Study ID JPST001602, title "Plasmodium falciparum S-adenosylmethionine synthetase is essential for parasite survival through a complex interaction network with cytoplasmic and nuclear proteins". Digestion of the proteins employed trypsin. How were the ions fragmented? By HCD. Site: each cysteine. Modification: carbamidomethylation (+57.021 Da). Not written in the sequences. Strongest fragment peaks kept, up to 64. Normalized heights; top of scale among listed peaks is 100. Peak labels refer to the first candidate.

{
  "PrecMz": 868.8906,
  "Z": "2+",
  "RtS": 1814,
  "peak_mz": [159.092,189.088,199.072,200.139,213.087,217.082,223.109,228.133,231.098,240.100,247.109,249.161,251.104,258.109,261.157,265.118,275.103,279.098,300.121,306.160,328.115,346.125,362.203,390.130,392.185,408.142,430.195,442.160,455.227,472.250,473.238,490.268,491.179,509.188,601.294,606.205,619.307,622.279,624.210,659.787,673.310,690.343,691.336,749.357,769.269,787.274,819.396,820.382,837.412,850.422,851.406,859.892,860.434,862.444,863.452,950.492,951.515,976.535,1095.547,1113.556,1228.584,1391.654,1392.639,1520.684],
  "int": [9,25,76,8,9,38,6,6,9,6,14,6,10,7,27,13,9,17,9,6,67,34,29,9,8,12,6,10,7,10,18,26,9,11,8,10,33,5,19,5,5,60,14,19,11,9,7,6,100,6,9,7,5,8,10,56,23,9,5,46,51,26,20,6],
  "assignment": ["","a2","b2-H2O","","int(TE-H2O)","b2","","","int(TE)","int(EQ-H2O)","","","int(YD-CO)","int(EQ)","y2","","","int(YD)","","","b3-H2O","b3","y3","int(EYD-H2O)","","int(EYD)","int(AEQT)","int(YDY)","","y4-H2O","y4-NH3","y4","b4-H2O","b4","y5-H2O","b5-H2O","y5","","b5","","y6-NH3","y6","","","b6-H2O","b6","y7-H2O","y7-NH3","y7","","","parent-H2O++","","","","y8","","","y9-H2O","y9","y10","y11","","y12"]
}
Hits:
- DTEYDYLFAEQTNK	near certain, 99%
Chemical formula: C77H109N17O29; Theoretical neutral mass: 1735.7577 Da; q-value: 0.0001; Residues whose order the peaks leave open: D1-T2, N13-K14